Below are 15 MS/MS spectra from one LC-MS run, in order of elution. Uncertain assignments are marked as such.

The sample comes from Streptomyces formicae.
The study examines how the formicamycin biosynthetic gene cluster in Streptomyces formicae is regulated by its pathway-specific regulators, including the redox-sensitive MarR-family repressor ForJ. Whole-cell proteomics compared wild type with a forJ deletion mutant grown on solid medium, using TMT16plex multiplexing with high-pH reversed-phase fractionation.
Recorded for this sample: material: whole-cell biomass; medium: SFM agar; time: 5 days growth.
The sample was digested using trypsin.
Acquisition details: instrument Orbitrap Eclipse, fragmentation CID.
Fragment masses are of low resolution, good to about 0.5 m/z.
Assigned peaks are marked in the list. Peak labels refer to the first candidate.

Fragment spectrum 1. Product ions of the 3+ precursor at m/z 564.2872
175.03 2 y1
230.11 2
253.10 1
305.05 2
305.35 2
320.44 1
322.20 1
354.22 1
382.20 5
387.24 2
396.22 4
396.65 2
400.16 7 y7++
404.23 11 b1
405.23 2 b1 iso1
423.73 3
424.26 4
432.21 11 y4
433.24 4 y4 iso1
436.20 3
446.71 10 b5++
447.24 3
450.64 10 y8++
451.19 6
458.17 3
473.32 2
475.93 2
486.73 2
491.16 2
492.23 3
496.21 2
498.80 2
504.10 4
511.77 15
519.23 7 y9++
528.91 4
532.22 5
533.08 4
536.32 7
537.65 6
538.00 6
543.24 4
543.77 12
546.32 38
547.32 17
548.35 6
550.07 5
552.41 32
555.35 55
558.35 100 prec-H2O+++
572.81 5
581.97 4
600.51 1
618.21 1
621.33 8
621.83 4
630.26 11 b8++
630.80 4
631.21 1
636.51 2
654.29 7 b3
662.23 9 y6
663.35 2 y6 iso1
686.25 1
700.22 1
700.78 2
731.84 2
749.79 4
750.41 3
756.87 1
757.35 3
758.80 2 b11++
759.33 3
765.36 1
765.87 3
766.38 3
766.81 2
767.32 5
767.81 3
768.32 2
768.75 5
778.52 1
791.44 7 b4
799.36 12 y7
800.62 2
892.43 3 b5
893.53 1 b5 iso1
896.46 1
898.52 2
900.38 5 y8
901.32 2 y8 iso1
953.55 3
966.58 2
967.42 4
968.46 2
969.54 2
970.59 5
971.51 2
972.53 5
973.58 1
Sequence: [TMTpro]-VYSHTHDDGTVR (99%)

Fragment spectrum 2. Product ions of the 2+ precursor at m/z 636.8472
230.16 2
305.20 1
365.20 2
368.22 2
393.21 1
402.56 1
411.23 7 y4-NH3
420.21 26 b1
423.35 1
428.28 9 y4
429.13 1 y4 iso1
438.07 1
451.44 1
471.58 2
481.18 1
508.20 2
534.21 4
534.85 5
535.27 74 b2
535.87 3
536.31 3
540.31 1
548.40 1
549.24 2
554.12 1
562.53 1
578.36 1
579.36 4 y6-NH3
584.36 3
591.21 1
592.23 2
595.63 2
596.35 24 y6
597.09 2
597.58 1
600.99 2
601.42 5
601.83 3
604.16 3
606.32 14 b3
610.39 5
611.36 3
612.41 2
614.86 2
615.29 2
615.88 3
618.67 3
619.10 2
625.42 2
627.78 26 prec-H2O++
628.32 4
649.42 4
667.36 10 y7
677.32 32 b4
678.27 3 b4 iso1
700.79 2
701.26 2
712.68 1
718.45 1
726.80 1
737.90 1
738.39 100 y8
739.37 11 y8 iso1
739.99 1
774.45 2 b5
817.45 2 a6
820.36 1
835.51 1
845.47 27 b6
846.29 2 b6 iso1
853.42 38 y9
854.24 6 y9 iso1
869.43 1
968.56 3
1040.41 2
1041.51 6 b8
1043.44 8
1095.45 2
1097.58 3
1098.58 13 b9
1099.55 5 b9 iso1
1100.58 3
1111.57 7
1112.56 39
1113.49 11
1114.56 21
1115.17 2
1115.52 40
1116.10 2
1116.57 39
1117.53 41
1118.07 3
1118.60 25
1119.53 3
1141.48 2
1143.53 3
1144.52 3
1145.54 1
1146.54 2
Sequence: [TMTpro]-DDAAPAPVGR (99%)

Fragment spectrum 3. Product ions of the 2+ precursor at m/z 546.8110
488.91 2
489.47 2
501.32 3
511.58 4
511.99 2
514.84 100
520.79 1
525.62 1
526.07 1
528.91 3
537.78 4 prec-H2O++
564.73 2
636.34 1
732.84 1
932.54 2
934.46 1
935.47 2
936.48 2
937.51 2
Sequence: [TMTpro]-M[Oxidation]ALPNAR (60%); else something unlisted (40%)

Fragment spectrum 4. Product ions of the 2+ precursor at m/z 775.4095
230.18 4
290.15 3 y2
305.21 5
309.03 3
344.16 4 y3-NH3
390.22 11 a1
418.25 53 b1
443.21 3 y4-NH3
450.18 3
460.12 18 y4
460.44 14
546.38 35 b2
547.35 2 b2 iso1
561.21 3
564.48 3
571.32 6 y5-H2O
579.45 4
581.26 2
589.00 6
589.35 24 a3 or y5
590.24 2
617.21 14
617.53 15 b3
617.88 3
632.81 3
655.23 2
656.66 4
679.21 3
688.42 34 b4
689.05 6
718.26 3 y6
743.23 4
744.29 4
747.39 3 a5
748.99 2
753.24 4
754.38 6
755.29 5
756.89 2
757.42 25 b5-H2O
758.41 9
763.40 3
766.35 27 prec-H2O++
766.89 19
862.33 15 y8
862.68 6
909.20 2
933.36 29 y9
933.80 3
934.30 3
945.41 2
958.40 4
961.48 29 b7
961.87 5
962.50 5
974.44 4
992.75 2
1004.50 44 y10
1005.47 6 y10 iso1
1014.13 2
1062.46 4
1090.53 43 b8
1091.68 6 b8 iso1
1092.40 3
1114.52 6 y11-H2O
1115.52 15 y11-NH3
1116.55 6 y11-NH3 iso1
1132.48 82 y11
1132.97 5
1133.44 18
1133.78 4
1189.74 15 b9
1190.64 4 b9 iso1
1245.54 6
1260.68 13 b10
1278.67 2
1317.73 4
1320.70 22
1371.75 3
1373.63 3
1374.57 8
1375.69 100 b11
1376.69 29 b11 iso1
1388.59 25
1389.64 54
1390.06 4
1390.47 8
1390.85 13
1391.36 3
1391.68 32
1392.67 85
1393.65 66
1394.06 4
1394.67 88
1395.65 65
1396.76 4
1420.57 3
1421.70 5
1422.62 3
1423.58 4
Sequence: [TMTpro]-LQAASGEEVADR (99%)

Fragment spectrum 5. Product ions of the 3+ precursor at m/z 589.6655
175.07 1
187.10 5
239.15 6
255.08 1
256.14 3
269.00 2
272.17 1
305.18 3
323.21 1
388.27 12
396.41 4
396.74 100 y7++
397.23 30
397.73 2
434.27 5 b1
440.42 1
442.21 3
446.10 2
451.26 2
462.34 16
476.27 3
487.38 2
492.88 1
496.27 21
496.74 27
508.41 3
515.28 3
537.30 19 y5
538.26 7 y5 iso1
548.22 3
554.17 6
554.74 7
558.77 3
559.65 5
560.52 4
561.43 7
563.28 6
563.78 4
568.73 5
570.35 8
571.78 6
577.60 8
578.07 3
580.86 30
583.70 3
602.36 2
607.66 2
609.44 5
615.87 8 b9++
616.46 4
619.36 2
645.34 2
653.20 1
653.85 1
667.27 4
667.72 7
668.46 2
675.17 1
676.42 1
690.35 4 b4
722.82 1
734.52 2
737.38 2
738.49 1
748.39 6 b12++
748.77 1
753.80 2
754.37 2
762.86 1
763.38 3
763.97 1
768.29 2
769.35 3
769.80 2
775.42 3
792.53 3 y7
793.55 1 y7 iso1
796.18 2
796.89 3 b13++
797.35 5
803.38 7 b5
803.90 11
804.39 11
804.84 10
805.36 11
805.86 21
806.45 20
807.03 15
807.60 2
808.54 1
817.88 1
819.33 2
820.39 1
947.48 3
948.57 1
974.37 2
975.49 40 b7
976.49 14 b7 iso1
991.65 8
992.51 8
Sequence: [TMTpro]-EAQGLGDVRPPAPR (99%)

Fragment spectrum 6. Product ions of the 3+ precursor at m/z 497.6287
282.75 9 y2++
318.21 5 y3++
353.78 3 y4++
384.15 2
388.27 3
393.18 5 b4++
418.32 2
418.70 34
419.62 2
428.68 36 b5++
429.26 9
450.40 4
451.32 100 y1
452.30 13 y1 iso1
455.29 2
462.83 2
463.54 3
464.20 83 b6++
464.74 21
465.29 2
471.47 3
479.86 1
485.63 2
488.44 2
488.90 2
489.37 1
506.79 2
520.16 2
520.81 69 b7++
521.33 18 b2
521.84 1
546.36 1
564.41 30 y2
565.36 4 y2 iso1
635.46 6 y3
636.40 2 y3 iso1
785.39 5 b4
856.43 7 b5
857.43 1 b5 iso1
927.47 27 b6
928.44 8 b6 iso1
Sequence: [TMTpro]-TDTYAAIK[TMTpro] (99%)

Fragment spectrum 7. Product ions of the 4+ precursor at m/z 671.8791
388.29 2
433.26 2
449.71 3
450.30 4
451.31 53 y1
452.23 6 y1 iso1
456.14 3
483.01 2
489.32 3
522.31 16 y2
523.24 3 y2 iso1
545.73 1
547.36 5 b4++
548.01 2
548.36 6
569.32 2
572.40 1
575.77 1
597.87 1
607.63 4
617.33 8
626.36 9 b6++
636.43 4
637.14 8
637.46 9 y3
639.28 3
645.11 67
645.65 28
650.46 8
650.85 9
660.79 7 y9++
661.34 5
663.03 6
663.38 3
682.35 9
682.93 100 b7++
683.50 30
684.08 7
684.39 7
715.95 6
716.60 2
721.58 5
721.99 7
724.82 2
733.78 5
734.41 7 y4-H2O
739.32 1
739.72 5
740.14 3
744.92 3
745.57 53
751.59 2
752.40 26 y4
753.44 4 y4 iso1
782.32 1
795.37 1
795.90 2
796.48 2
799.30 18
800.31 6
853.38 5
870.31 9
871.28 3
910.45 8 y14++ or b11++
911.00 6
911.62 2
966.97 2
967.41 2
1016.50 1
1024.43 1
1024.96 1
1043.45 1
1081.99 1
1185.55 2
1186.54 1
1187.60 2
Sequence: [TMTpro]-K[TMTpro]QVEGTIPEDNLDDAK[TMTpro] (99%)

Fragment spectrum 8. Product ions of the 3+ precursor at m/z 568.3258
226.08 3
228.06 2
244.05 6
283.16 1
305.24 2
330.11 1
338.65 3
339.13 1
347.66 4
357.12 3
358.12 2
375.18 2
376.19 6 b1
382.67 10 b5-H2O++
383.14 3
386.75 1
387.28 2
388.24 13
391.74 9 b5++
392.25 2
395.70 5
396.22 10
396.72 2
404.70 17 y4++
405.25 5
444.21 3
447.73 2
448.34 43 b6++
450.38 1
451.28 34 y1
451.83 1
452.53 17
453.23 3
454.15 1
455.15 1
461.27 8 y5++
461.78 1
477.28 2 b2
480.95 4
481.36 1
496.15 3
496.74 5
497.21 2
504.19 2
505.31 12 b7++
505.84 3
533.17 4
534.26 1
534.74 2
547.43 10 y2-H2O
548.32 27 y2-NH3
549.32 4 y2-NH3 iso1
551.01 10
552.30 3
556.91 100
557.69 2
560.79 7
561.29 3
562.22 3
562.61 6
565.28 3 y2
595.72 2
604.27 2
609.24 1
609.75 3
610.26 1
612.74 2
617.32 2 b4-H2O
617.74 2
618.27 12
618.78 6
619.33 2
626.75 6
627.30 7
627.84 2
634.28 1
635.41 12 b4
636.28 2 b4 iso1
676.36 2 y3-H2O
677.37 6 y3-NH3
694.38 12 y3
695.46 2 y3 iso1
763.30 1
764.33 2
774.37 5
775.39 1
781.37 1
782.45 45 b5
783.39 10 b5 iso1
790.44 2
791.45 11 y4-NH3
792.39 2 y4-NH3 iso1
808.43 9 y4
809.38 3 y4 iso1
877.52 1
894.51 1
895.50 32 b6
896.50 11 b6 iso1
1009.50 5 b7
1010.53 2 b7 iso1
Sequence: [TMTpro]-ATGTFLNENK[TMTpro] (99%)

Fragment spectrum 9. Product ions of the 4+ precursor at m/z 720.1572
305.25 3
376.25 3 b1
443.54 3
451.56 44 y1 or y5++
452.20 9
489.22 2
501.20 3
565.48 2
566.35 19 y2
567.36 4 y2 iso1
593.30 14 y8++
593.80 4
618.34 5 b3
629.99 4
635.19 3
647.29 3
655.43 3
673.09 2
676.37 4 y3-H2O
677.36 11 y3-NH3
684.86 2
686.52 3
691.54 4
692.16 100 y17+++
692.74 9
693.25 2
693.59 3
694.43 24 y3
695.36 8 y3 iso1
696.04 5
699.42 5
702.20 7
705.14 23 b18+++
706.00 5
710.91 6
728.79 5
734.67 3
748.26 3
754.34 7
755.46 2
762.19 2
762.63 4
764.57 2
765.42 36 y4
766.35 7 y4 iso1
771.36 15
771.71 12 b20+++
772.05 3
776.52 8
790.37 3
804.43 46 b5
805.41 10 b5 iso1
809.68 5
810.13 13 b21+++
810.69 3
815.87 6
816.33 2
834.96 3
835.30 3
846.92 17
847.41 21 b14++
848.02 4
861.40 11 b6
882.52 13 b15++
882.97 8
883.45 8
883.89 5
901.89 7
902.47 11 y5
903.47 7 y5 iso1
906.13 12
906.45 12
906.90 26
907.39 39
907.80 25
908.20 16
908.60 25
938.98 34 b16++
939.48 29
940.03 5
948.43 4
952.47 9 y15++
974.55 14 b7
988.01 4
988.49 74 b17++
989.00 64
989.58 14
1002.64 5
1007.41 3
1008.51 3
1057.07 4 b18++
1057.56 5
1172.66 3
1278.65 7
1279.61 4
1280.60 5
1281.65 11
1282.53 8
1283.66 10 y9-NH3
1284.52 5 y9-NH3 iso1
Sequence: [TMTpro]-ALEADGIPVRPGPDALVHAQDK[TMTpro] (99%)

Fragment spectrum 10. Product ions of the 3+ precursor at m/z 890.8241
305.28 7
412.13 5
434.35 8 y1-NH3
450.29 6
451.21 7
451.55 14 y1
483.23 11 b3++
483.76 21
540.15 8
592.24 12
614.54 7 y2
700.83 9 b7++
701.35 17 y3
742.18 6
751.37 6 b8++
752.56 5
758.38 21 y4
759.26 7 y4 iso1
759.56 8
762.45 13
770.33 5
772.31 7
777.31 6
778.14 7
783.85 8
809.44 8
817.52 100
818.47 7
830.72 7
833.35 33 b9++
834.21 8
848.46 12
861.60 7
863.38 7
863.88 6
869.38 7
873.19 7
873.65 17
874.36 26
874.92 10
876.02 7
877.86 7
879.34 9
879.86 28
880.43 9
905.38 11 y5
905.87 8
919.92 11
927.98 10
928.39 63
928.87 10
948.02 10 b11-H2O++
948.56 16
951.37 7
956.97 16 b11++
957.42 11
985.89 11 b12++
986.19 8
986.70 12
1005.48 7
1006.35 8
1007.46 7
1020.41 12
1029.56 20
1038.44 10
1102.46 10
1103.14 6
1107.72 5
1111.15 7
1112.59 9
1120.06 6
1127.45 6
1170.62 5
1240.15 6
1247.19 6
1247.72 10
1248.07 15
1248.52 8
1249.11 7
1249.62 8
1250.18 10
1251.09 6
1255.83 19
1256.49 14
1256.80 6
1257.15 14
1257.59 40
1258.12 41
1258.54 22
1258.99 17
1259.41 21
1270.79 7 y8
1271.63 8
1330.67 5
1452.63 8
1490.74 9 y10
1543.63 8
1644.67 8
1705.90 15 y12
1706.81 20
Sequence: [TMTpro]-LK[TMTpro]DNTGYTYTFGSYK[TMTpro] (99%)

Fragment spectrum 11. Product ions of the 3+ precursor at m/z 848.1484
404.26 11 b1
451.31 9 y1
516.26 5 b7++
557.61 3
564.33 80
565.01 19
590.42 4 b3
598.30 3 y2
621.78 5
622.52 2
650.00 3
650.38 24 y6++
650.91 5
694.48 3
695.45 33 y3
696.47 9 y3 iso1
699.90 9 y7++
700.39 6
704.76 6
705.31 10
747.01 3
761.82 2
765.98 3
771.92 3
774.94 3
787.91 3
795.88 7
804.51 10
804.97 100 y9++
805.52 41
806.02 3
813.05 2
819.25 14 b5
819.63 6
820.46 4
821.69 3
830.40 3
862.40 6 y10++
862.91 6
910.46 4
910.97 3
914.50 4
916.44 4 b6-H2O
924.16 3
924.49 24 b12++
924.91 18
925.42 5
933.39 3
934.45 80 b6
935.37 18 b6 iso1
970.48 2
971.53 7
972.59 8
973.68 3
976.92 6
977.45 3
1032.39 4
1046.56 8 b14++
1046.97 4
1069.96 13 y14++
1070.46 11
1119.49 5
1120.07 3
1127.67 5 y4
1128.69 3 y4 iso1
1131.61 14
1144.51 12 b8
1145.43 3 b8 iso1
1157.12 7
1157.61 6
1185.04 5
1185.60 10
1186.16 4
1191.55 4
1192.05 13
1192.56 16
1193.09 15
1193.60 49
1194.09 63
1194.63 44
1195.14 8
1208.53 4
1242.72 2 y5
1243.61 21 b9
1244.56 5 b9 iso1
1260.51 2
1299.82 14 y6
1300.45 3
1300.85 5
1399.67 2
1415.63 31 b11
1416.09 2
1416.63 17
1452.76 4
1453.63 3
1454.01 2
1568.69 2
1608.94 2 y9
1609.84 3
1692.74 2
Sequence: [TMTpro]-VGENDDPLVGDK[TMTpro]PFK[TMTpro] (99%)

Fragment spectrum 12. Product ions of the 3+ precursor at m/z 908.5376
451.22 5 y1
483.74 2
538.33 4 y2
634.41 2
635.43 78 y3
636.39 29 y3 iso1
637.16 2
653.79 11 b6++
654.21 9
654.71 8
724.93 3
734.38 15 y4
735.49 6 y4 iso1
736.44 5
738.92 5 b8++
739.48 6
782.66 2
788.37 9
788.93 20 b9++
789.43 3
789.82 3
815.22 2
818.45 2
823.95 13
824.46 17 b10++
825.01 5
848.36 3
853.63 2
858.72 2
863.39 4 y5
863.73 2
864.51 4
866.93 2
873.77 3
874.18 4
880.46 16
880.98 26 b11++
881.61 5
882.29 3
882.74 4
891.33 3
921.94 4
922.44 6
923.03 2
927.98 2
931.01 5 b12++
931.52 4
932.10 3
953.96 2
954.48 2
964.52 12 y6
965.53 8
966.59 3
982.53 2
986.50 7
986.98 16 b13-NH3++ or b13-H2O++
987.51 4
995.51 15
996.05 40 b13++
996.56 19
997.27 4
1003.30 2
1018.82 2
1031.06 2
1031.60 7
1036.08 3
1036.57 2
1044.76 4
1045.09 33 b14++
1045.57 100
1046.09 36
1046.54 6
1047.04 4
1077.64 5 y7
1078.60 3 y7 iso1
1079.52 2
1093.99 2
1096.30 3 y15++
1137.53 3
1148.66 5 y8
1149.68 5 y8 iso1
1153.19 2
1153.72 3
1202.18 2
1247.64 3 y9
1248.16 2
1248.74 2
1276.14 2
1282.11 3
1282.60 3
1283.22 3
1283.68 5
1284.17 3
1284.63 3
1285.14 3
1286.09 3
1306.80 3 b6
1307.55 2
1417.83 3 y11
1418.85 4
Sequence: [TMTpro]-DLK[TMTpro]PEDGLVALTEVPSK[TMTpro] (99%)

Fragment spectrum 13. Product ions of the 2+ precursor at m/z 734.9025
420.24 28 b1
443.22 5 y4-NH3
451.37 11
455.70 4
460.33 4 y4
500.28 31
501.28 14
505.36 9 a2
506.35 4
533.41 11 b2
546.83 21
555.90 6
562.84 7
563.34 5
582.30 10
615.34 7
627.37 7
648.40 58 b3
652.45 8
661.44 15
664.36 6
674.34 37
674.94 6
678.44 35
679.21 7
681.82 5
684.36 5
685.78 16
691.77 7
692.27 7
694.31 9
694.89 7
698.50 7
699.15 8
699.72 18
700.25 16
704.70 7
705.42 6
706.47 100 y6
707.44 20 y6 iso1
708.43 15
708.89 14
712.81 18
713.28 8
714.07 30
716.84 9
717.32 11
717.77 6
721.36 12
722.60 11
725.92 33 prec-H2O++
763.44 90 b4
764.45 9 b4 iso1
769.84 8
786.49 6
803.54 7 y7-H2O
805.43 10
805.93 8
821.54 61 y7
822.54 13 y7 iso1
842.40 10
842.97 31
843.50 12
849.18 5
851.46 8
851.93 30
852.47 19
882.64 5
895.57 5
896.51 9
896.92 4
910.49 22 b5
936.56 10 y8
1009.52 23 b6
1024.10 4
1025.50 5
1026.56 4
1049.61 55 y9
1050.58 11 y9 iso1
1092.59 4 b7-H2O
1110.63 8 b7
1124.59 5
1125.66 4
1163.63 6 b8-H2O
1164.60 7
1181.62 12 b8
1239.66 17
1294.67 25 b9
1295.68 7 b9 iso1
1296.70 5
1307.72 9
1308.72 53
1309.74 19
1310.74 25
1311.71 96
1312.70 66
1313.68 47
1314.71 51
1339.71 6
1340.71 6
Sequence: [TMTpro]-DLDDFVTAIR (99%)

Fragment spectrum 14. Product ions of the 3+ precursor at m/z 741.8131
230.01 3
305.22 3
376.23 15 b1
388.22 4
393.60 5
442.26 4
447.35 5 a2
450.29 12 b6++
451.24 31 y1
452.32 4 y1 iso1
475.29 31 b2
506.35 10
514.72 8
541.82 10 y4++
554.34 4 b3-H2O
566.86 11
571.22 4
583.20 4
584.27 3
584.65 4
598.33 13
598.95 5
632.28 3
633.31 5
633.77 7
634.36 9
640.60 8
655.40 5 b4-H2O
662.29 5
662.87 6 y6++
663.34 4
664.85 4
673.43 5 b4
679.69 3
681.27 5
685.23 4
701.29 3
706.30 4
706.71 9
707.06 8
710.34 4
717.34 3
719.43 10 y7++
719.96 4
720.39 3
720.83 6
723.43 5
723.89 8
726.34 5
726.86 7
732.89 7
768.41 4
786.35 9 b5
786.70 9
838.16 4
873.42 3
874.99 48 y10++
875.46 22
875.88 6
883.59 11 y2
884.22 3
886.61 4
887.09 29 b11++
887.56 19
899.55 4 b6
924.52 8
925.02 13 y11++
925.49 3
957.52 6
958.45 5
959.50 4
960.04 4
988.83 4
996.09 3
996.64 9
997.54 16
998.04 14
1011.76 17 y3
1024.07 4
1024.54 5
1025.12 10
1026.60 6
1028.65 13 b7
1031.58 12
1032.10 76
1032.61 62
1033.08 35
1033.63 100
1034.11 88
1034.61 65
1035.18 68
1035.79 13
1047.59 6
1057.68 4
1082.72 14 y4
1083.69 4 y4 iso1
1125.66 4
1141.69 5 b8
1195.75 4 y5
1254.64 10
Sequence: [TMTpro]-AVPTILELAQK[TMTpro]K[TMTpro] (99%)

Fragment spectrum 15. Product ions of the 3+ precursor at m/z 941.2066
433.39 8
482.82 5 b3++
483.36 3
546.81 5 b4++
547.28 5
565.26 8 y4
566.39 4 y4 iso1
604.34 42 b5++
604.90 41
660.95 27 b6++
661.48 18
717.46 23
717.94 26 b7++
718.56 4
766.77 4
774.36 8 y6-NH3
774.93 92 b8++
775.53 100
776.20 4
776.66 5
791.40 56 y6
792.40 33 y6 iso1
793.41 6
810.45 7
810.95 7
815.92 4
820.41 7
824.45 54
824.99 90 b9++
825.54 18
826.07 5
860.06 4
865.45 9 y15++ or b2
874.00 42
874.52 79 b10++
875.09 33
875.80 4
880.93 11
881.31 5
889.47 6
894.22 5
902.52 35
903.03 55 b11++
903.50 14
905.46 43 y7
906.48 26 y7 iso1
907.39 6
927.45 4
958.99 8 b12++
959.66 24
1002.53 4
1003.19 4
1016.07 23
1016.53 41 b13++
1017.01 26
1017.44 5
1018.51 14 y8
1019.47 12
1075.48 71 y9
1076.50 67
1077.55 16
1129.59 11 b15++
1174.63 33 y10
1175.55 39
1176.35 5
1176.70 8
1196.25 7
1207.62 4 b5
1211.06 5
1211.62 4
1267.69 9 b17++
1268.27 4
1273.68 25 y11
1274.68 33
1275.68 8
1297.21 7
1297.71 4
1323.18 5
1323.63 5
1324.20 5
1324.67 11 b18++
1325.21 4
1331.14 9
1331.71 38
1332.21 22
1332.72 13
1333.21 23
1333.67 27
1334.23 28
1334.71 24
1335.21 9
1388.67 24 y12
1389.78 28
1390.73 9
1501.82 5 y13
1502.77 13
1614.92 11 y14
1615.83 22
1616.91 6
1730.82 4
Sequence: [TMTpro]-QK[TMTpro]VQDLLDVVGLNPEYINR (99%)